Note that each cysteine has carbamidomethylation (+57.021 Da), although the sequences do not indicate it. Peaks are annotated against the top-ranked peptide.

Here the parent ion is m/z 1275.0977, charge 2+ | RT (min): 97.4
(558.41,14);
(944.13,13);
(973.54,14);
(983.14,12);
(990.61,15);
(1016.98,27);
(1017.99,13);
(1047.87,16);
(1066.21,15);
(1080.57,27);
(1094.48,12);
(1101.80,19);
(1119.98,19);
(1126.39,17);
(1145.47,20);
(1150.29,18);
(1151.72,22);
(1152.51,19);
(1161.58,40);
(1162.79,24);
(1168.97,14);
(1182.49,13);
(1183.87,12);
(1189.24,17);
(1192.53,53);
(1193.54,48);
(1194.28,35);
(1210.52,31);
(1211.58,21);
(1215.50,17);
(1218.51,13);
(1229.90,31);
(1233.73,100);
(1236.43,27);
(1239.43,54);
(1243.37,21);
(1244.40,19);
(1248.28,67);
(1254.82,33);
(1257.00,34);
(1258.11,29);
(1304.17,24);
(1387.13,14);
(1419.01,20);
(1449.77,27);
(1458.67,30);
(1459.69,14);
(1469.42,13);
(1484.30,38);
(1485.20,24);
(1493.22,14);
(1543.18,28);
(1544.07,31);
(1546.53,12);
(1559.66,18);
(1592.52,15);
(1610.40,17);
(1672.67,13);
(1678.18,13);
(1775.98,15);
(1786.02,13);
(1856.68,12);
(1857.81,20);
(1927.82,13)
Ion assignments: b9-NH3 973.54, b9 990.61, b11 1192.53, b11 M+1 1193.54, y10 1210.52, y10 M+1 1211.58, y12 1458.67, y12 M+1 1459.69, y13 1559.66, y14 1672.67, y15 1786.02, y16 1856.68, b17 1927.82
Interpretation: DSQNTFALLTTFNEVDMTNLM[Oxidation]K - low, 60%; DSQNTFALLTTFNEVDM[Oxidation]TNLMK - very low, 30%
The site of the modification is ambiguous.

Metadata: Peptides were generated by digestion with trypsin. Fragmentation technique: CID. Low-resolution MS/MS; allow 0.5 m/z on fragment masses.